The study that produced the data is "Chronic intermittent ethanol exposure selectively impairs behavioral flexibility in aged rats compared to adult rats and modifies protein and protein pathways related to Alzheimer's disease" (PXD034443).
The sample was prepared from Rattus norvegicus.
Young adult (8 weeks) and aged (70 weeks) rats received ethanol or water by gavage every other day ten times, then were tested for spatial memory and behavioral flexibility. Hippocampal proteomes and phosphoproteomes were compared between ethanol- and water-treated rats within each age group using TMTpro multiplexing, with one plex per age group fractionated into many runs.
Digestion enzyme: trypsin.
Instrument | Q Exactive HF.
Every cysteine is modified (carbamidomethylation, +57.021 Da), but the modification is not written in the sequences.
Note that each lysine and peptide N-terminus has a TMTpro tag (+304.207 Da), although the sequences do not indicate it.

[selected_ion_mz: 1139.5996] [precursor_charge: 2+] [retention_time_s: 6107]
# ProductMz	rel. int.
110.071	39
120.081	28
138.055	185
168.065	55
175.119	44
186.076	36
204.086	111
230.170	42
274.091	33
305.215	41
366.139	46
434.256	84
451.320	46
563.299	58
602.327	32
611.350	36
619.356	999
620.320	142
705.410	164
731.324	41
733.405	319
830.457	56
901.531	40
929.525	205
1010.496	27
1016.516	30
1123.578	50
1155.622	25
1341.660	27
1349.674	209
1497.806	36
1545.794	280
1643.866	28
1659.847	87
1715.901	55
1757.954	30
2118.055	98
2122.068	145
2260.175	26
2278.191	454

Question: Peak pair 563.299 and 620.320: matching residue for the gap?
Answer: A residue mass of 57.021, that of glycine (G), matches the observed gap of 57.021.

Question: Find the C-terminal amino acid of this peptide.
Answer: Arginine, i.e. R.

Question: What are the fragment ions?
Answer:
- 120.081: imm(F)
- 175.119: y1
- 305.215: intact tag
- 434.256: b1
- 563.299: b2
- 602.327: y5-NH3
- 619.356: y5
- 620.320: b3
- 705.410: a4
- 731.324: PELFED internal
- 733.405: b4
- 830.457: b5
- 901.531: a6
- 929.525: b6
- 1010.496: y8
- 1123.578: y9
- 1155.622: b8
- 1349.674: y11
- 1545.794: y13
- 1659.847: b12
- 1715.901: y15
- 2278.191: precursor

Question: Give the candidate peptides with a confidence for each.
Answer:
1. EEGLPVPELFEDPLFSR - confident, 99%

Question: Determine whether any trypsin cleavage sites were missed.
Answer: None present.

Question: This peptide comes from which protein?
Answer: Peroxisomal carnitine O-octanoyltransferase (Crot, P11466), residues 516 to 532.

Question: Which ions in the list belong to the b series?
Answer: b1, b2, b3, b4, b5, b6, b8 and b12.